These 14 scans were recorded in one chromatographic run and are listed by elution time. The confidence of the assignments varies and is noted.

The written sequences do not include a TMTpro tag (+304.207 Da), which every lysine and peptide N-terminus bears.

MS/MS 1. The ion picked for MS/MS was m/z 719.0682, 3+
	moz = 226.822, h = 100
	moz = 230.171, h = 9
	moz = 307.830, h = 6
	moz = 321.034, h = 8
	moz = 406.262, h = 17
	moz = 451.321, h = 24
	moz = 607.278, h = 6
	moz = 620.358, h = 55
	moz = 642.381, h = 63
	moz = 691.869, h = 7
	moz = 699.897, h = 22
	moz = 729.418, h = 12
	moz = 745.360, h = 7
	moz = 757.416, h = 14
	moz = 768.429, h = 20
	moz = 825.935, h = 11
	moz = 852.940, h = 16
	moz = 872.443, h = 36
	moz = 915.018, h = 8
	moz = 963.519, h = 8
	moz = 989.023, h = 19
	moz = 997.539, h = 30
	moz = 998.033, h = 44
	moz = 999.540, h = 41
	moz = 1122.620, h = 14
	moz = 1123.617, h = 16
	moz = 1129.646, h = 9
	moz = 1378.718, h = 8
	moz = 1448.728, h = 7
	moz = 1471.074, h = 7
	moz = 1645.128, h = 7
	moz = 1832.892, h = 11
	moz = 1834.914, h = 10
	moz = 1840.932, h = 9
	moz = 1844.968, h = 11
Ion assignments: {"406.262": "b1", "451.321": "y1", "620.358": "b3", "642.381": "y7(2+)", "699.897": "y8(2+)", "729.418": "a4", "757.416": "b4", "768.429": "y9(2+)", "825.935": "y10(2+)", "852.940": "b11(2+)", "872.443": "b5"}
Peptide call: TVDHN[Deamidated]GGNKGDK [99%]
Intensity explained: 42%
Taxon: Bdellovibrio bacteriovorus

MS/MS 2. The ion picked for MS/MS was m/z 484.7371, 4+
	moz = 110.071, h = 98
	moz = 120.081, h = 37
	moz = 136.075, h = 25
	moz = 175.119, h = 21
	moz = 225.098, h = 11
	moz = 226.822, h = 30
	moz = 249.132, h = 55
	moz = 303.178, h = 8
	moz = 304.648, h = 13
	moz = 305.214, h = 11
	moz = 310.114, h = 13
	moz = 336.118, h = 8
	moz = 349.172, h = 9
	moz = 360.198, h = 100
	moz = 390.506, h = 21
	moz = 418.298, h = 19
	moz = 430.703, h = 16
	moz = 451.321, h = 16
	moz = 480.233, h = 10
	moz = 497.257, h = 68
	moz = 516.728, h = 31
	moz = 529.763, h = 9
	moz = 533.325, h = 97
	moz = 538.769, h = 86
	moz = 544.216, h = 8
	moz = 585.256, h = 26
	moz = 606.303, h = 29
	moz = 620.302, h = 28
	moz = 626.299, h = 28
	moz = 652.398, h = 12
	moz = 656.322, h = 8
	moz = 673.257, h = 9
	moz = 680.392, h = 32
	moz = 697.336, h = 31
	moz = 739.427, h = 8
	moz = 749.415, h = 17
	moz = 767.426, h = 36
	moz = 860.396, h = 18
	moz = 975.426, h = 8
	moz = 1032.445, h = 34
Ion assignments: {"110.071": "Imm-H", "120.081": "Imm-F", "136.075": "Imm-Y", "175.119": "y1", "225.098": "int. SH", "249.132": "y4(2+)", "303.178": "y2", "304.648": "y5-H2O(2+)", "305.214": "intact tag", "310.114": "int. HGD", "336.118": "int. GDY", "349.172": "y6(2+)", "360.198": "y3", "390.506": "y10(3+)", "418.298": "b1", "430.703": "y7(2+)", "480.233": "precursor-H2O(4+)", "497.257": "y4", "516.728": "y9(2+)", "529.763": "b7-H2O(2+)", "533.325": "b2", "538.769": "b7(2+)", "585.256": "y10(2+)", "620.302": "b8(2+)", "626.299": "y5", "652.398": "a3", "680.392": "b3", "697.336": "y6", "739.427": "a4", "749.415": "b4-H2O", "767.426": "b4", "860.396": "y7", "975.426": "y8", "1032.445": "y9"}
Peptide call: LN[Deamidated]FSHGDYAEHGQR [99%]
Intensity explained: 91%

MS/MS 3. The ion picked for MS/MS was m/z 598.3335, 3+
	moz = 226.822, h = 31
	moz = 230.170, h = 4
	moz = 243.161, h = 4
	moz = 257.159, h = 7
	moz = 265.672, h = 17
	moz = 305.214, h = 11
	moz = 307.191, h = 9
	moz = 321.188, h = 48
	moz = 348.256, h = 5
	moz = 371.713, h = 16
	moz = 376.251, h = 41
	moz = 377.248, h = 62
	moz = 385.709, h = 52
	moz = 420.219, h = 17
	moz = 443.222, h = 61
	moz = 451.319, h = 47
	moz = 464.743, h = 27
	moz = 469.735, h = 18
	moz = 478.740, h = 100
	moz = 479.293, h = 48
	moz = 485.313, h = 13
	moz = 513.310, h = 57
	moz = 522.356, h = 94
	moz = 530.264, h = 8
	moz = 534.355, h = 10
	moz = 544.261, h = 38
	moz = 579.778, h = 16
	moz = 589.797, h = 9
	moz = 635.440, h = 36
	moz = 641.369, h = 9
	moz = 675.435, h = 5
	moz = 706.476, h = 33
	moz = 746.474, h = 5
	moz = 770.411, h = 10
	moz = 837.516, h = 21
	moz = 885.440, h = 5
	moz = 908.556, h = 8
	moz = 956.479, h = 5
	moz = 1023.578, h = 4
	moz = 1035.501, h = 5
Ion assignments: {"257.159": "b2(2+)", "305.214": "intact tag", "321.188": "b3(2+)", "348.256": "a1", "376.251": "b1", "385.709": "b4(2+)", "443.222": "b5(2+)", "451.319": "y1", "469.735": "b6-H2O(2+)", "478.740": "b6(2+)", "485.313": "a2", "513.310": "b2", "522.356": "y2", "544.261": "b7(2+)", "579.778": "b8(2+)", "635.440": "y3", "641.369": "b3", "706.476": "y4", "770.411": "b4", "837.516": "y5", "885.440": "b5", "908.556": "y6", "956.479": "b6", "1023.578": "y7"}
Peptide call: AHQEN[Deamidated]AMAIAK [99%]
Intensity explained: 73%
Taxon: Bdellovibrio bacteriovorus

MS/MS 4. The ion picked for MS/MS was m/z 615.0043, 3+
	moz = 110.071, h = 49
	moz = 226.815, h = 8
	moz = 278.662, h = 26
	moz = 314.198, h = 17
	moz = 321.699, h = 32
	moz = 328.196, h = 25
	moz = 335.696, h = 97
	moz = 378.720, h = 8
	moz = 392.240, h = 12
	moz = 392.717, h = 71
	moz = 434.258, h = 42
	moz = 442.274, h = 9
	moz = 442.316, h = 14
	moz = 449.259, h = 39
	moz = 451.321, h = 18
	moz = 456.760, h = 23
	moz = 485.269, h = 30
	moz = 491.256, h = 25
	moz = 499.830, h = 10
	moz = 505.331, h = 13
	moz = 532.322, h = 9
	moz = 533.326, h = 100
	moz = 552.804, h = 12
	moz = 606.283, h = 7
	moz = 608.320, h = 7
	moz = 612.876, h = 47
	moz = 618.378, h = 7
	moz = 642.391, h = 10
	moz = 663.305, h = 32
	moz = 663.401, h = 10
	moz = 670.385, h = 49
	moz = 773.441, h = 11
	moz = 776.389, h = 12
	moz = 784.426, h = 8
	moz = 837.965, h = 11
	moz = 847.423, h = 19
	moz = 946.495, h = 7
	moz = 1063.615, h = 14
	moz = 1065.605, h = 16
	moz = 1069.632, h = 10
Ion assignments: {"110.071": "Imm-H", "278.662": "b2(2+)", "328.196": "b3(2+)", "392.717": "b4(2+)", "442.274": "b1", "449.259": "b5(2+)", "491.256": "y5", "606.283": "y6", "663.305": "y7", "776.389": "y8", "784.426": "b4", "847.423": "y9", "946.495": "y10"}
Peptide call: HNVELVAIGN[Deamidated]GTASR [99%]
Intensity explained: 34%

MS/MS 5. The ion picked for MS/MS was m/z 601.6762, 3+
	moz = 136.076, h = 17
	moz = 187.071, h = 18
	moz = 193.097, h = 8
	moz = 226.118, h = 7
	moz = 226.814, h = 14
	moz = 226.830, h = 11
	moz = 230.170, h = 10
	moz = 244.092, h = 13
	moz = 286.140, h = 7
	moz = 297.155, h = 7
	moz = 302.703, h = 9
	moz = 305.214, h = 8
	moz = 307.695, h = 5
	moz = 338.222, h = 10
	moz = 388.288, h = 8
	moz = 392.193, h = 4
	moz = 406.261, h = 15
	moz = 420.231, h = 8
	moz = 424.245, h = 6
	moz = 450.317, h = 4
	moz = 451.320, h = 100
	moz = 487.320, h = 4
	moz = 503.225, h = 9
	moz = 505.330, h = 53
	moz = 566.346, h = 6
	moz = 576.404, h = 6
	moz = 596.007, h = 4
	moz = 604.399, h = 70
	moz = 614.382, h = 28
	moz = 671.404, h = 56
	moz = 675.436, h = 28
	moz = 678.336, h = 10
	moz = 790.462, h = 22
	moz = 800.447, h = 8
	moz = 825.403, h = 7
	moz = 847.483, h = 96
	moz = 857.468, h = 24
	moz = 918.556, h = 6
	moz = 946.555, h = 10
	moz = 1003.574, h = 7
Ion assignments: {"136.076": "Imm-Y", "187.071": "int. AD", "244.092": "int. ADG", "286.140": "int. VAD", "305.214": "intact tag", "307.695": "y2(2+)", "406.261": "b1", "451.320": "y1", "487.320": "b2-H2O", "505.330": "b2", "576.404": "a3", "596.007": "precursor-NH3(3+)", "604.399": "b3", "614.382": "y2", "671.404": "y3", "675.436": "b4", "790.462": "b5", "800.447": "y4", "847.483": "b6", "857.468": "y5", "918.556": "a7", "946.555": "b7", "1003.574": "b8"}
Peptide call: TVVADGVGQ[Deamidated]GYK [99%]
Intensity explained: 81%

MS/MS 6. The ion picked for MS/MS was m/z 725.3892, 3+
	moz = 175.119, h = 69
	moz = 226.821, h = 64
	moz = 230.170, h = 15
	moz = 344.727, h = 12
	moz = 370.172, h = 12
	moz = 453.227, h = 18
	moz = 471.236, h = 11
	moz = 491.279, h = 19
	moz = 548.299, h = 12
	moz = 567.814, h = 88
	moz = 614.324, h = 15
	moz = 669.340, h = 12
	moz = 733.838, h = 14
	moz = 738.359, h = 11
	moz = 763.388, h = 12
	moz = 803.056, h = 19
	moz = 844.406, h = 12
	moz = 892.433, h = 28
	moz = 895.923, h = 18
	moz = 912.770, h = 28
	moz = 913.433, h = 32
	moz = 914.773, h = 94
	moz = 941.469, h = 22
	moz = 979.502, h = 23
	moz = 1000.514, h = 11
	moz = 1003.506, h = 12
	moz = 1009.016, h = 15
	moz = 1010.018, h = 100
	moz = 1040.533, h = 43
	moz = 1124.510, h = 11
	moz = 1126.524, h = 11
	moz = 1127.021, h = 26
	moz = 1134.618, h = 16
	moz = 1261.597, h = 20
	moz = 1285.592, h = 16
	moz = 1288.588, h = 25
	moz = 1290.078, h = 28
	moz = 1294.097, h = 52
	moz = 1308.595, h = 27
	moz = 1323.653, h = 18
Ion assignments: {"175.119": "y1", "344.727": "b3(2+)", "370.172": "y3-NH3", "471.236": "y8(2+)", "567.814": "b7(2+)", "614.324": "y5", "844.406": "y7", "941.469": "y8", "1000.514": "b15(2+)", "1040.533": "y9", "1134.618": "b7", "1323.653": "y12"}
Peptide call: LNRYPADVPTEINPDR [90%]
Intensity explained: 30%
Peptide ends: one end was not made by the enzyme

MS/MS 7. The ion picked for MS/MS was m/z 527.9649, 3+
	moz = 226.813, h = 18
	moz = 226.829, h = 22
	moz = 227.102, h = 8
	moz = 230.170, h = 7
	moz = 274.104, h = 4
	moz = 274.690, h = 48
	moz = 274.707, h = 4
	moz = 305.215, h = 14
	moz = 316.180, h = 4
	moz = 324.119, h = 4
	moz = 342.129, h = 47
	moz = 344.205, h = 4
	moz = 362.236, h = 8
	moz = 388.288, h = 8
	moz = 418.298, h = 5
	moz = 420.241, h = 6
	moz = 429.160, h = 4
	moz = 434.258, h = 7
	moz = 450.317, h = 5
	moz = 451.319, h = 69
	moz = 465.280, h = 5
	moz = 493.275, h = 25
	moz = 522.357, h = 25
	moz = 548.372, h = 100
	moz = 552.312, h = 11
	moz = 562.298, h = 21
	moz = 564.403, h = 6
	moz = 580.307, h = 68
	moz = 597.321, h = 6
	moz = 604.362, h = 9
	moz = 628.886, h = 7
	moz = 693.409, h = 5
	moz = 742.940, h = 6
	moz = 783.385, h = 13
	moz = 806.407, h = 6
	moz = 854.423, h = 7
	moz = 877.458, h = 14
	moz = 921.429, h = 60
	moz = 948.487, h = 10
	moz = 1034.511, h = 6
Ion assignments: {"227.102": "int. PE", "274.690": "y2(2+)", "305.215": "intact tag", "324.119": "int. PED-H2O", "342.129": "int. PED", "362.236": "b1", "429.160": "int. SPED", "451.319": "y1", "465.280": "a2", "493.275": "b2", "548.372": "y2", "552.312": "a3", "562.298": "b3-H2O", "580.307": "b3", "806.407": "b5", "921.429": "b6", "1034.511": "b7"}
Peptide call: GMSPEDLPK [95%]
Intensity explained: 71%
Taxon: Bdellovibrio bacteriovorus

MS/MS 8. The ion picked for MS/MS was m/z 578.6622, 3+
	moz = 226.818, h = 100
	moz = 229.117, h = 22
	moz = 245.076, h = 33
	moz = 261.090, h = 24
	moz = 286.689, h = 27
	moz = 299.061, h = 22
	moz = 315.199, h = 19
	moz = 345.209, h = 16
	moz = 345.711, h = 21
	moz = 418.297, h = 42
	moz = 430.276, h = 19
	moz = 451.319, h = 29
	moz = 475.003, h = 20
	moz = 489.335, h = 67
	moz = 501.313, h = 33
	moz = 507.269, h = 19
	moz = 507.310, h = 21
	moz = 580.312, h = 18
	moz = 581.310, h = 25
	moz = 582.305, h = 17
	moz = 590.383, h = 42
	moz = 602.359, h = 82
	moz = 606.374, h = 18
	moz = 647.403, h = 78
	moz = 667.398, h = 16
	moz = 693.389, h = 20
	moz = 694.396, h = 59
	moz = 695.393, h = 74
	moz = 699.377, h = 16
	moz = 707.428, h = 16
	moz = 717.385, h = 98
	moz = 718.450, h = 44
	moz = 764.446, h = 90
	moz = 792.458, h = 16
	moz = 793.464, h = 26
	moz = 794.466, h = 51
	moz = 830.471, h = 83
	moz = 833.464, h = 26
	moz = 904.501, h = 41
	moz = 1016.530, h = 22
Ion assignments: {"229.117": "int. LD", "418.297": "b1", "430.276": "y4", "489.335": "b2", "501.313": "y5", "590.383": "b3", "602.359": "y6", "647.403": "b4", "699.377": "y7-H2O", "717.385": "y7", "830.471": "y8", "833.464": "b6", "904.501": "b7", "1016.530": "y10"}
Peptide call: LATGAN[Deamidated]ALDTAAAIR [99%]
Intensity explained: 44%

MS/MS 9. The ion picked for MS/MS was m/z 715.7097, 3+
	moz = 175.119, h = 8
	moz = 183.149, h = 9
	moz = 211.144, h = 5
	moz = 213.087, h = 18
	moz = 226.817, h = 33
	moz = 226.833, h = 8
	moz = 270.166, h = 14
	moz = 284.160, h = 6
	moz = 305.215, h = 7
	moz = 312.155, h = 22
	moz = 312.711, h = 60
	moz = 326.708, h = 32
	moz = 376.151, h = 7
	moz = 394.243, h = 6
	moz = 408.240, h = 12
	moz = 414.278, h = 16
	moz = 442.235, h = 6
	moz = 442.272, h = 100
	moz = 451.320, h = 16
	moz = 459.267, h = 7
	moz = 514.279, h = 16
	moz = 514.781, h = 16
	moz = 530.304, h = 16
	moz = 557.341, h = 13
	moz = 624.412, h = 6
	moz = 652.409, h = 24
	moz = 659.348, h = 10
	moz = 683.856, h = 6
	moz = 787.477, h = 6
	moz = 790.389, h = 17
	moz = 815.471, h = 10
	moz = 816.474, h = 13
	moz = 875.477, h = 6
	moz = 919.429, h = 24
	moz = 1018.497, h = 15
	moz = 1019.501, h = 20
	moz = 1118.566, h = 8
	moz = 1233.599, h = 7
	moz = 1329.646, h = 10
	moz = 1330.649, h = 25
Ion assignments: {"175.119": "y1", "183.149": "int. PL-CO", "211.144": "int. PL", "213.087": "int. PD", "270.166": "b2(2+)", "305.215": "intact tag", "312.155": "int. PDV", "326.708": "b3(2+)", "376.151": "int. YPD", "408.240": "b4(2+)", "414.278": "a1", "442.272": "b1", "459.267": "y4", "514.279": "b6(2+)", "514.781": "b6(2+) 13C", "530.304": "y5", "624.412": "a3", "652.409": "b3", "659.348": "y6", "787.477": "a4", "790.389": "y7", "815.471": "b4", "816.474": "b4 13C", "919.429": "y8", "1018.497": "y9", "1019.501": "y9 13C", "1329.646": "y12", "1330.649": "y12 13C"}
Peptide call: HPLYPDVVEMEAGVQR selected as M+1 [99%]
Intensity explained: 74%
Taxon: Bdellovibrio bacteriovorus

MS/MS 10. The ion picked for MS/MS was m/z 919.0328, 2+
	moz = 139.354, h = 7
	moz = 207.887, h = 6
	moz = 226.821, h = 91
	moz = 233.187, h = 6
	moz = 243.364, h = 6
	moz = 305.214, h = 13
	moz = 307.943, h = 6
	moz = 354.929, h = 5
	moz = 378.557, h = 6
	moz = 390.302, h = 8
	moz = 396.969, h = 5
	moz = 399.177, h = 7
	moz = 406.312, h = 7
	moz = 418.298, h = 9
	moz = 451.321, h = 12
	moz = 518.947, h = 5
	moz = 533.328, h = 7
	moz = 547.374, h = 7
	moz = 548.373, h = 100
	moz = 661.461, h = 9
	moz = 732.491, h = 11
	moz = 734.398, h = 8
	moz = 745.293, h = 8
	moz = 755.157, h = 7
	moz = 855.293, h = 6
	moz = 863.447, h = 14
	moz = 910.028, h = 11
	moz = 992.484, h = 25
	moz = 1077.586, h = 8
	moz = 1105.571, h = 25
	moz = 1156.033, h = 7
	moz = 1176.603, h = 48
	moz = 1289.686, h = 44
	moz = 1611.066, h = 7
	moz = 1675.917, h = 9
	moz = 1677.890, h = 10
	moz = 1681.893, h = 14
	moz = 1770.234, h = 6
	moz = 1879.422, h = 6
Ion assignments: {"305.214": "intact tag", "390.302": "a1", "418.298": "b1", "451.321": "y1", "533.328": "b2", "548.373": "y2", "661.461": "y3", "732.491": "y4", "734.398": "b4", "863.447": "b5", "910.028": "precursor-H2O(2+)", "992.484": "b6", "1105.571": "b7", "1176.603": "b8", "1289.686": "b9"}
Peptide call: IN[Deamidated]SNEELALPK [95%]
Intensity explained: 58%

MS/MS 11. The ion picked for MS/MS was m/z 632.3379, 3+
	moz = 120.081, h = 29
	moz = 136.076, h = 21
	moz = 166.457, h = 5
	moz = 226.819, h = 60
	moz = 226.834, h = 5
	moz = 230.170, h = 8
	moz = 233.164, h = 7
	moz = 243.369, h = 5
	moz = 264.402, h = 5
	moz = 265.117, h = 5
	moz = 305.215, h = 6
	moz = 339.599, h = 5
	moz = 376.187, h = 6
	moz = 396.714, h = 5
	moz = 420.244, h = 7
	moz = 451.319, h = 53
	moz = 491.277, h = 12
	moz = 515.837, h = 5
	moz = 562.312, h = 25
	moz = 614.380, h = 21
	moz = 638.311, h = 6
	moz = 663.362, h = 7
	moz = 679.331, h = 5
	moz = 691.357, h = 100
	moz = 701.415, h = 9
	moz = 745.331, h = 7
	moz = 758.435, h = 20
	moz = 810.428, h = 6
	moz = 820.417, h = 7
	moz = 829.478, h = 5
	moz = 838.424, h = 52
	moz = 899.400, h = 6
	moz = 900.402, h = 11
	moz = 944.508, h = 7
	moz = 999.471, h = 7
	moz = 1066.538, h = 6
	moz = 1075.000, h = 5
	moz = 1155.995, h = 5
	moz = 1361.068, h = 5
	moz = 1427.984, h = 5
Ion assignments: {"120.081": "Imm-F", "136.076": "Imm-Y", "305.215": "intact tag", "376.187": "int. FLD", "420.244": "b1", "451.319": "y1", "491.277": "b2", "562.312": "b3", "614.380": "y2", "663.362": "a4", "691.357": "b4", "701.415": "y3", "758.435": "y4", "810.428": "a5", "820.417": "b5-H2O", "829.478": "y5", "838.424": "b5", "944.508": "y6", "1066.538": "b7"}
Peptide call: DAAEFLDAGSYK [99%]
Intensity explained: 69%
Peptide ends: one end was not made by the enzyme

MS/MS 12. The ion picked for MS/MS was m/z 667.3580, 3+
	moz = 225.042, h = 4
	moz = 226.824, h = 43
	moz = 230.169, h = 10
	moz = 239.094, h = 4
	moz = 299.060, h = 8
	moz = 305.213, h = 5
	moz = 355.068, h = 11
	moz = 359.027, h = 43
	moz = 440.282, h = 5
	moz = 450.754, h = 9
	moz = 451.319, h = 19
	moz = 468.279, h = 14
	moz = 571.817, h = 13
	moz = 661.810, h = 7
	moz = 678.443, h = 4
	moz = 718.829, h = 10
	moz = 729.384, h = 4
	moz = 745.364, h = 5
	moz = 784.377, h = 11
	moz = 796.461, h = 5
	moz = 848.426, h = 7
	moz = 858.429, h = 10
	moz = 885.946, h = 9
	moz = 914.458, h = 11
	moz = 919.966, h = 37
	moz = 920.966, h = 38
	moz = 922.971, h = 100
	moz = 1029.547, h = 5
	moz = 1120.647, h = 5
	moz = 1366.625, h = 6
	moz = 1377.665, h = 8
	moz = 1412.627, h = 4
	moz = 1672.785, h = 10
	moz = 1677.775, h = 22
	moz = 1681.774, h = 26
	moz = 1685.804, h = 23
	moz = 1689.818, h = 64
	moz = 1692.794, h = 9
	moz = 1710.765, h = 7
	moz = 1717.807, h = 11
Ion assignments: {"305.213": "intact tag", "440.282": "a1", "450.754": "y5(2+)", "451.319": "y1", "468.279": "b1", "571.817": "y7(2+)", "678.443": "y3", "729.384": "b3", "858.429": "b4", "1029.547": "y6"}
Peptide call: YFNELEAENIK and a sodium ion in place of a proton (+21.982 Da), position not fixed by the fragments [40%]

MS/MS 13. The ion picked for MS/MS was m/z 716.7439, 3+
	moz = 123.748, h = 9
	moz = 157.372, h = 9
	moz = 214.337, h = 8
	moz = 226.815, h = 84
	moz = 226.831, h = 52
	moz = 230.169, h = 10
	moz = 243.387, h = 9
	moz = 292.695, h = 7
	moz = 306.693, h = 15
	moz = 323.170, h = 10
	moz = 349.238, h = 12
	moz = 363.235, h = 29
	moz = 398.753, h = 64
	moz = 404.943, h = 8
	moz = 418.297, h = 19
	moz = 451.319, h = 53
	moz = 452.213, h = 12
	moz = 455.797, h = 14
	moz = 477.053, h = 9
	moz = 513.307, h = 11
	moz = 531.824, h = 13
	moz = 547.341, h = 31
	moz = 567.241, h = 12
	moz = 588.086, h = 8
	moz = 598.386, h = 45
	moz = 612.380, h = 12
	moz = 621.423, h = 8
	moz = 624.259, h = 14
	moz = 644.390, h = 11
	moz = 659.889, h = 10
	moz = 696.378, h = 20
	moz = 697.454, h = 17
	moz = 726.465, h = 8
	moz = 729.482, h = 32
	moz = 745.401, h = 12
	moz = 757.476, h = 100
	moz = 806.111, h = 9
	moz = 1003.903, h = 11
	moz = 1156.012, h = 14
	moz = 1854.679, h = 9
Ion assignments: {"323.170": "int. PPQ", "418.297": "b1", "451.319": "y1", "452.213": "int. PPQE", "547.341": "b2", "567.241": "int. PPQED", "598.386": "y2", "624.259": "int. PPQEDG", "644.390": "b3", "696.378": "y10(2+)", "697.454": "y3", "729.482": "a4", "757.476": "b4"}
Peptide call: IQ[Deamidated]PLPPQEDGAVFK [99%]
Intensity explained: 45%
Taxon: Bdellovibrio bacteriovorus

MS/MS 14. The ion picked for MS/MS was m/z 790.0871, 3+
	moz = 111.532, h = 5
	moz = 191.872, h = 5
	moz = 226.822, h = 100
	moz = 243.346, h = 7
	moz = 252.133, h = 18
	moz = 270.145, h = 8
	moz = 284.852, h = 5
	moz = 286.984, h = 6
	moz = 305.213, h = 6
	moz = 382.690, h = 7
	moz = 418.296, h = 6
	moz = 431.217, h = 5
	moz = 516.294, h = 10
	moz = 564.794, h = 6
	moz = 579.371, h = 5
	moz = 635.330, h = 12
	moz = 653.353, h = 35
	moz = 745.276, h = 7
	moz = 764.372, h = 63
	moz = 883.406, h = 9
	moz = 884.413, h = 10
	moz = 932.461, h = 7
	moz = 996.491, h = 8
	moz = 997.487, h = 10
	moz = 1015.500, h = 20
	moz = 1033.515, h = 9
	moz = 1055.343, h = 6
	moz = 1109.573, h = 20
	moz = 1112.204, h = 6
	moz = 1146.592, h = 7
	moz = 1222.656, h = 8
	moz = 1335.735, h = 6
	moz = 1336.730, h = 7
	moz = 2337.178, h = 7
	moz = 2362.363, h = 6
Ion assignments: {"252.133": "int. PAT-H2O", "270.145": "int. PAT", "305.213": "intact tag", "516.294": "y4", "635.330": "b3", "653.353": "y5", "764.372": "b4", "883.406": "y7", "884.413": "y7 13C", "932.461": "b6", "996.491": "y8", "997.487": "y8 13C", "1015.500": "b7-H2O", "1033.515": "b7", "1109.573": "y9", "1146.592": "b8", "1222.656": "y10", "1335.735": "y11", "1336.730": "y11 13C"}
Peptide call: SNQ[Deamidated]EPATILLIDDHPMLR [50%]; else SN[Deamidated]QEPATILLIDDHPMLR [45%]
The fragments leave the site open.

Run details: The proteins had been digested by trypsin. MS used: Orbitrap Fusion Lumos.